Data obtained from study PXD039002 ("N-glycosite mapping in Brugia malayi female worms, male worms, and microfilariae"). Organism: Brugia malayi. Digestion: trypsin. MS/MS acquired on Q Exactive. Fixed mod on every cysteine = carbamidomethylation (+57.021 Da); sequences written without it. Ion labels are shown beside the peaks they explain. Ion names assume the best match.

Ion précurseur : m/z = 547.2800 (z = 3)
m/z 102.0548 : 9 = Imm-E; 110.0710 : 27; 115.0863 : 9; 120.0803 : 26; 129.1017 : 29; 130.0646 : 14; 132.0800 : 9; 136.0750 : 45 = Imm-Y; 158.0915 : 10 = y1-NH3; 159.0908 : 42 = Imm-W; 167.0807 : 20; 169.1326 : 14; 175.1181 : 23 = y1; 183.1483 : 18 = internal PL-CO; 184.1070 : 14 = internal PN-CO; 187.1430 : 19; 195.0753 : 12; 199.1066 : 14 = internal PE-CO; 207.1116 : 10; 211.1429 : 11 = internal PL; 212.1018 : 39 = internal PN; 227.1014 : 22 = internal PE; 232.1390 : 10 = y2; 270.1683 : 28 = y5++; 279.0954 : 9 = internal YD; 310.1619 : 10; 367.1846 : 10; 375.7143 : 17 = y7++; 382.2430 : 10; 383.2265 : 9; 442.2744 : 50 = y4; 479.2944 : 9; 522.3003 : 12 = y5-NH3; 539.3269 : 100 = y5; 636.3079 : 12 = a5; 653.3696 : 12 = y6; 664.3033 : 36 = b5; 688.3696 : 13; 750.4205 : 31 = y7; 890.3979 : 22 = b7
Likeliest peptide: KYDAWPEPNPPLGR (confident)
Elemental formula: C76H110N20O21
Share of listed intensity explained: 70%
Backbone bonds with an ion: 7 of 13
Species: Brugia malayi